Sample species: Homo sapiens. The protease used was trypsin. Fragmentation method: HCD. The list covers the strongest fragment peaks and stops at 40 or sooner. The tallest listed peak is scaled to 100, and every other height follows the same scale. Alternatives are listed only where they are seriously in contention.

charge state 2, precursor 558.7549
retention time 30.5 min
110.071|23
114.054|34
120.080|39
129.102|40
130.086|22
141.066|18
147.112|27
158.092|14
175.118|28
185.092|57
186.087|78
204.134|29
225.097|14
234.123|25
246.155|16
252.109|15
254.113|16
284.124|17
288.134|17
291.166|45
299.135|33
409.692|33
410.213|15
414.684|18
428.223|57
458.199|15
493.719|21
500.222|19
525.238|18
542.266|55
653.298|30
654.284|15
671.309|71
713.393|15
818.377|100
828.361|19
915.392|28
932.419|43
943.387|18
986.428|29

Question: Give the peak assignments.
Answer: 110.07: imm(H) | 114.05: b1 | 120.08: imm(F) | 129.10: y1-H2O | 130.09: y1-NH3 | 147.11: y1 | 158.09: int AN-CO | 185.09: b2 | 186.09: int AN | 204.13: y2 | 225.10: int HS | 252.11: int NH | 291.17: y3 | 299.14: b3 | 409.69: y7++ | 410.21: y4-H2O | 428.22: y4 | 458.20: y8-NH3++ | 493.72: y9-NH3++ | 525.24: y5-NH3 | 542.27: y5 | 653.30: y6-H2O | 654.28: y6-NH3 | 671.31: y6 | 818.38: y7 | 915.39: y8-NH3 | 932.42: y8 | 986.43: y9-NH3

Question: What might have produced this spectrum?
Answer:
#1 [Acetyl]-AANFENHSGK [0.99]

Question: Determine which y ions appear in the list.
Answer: y1, y2, y3, y4, y5, y6, y7 and y8.

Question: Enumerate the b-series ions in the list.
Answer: b1, b2 and b3.

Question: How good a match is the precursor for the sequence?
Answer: Error -3.9 ppm vs. calculated m/z 558.7571.

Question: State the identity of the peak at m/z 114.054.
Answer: Ion b1 is the peak at m/z 114.054: the first residue (A), charge 1+.